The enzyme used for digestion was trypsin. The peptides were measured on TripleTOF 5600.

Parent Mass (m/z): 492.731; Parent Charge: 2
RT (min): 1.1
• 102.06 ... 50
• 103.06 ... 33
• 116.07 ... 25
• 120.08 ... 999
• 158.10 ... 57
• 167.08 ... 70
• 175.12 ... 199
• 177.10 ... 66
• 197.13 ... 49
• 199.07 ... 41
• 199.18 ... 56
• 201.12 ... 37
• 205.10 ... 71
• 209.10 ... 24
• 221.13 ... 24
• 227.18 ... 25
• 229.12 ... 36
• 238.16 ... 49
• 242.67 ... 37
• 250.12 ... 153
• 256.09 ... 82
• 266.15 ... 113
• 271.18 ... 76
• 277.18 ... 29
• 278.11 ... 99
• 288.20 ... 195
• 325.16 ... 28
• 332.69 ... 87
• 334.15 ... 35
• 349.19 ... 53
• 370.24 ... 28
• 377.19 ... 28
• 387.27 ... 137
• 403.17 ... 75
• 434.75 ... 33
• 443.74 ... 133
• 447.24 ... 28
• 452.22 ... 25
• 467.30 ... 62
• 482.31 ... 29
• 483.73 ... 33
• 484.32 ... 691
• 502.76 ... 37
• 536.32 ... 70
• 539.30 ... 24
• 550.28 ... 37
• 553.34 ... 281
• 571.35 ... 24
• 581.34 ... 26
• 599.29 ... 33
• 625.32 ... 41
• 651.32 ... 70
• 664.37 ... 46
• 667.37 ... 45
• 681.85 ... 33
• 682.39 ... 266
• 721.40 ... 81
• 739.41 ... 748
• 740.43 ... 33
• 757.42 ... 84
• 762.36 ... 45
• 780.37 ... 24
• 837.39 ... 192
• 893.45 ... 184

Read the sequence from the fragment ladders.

For the precursor at m/z 492.731 in charge state 2+, the neutral mass is 983.447 Da.

The y ions, taken from the C-terminus, build up from water plus a proton (19.018):
y1 175.12: +156.10 = R
y2 288.20: +113.08 = L/I
y3 387.27: +99.07 = V
y4 484.32: +97.05 = P
y5 651.32: +167.00 = S(+79.97)
y6 780.37: +129.05 = E
y7 837.39: +57.02 = G
Intact peptide (MH+) less the final y ion: 147.06 = F

Match: FGES(+79.97)PVLR, calculated mass 983.448 Da. The masses do not tell L from I, so that choice is not read from the ladders.

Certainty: 0.99
Fragment matches: 120.08 -> immonium F, 739.41 -> y7-H3PO4, 484.32 -> y4, 553.34 -> y5-H3PO4, 682.39 -> y6-H3PO4, 175.12 -> y1, 288.20 -> y2, 837.39 -> y7, 387.27 -> y3, 443.74 -> precursor-H3PO4 2+, 271.18 -> y2-NH3, 403.17 -> b4-H3PO4, 205.10 -> b2, 651.32 -> y5, 177.10 -> a2, 467.30 -> y4-NH3, 102.06 -> immonium E, 762.36 -> y6-H2O, 242.67 -> y4 2+, 483.73 -> precursor-H2O 2+, 599.29 -> b6-H3PO4, 277.18 -> y5-H3PO4 2+, 370.24 -> y3-NH3, 780.37 -> y6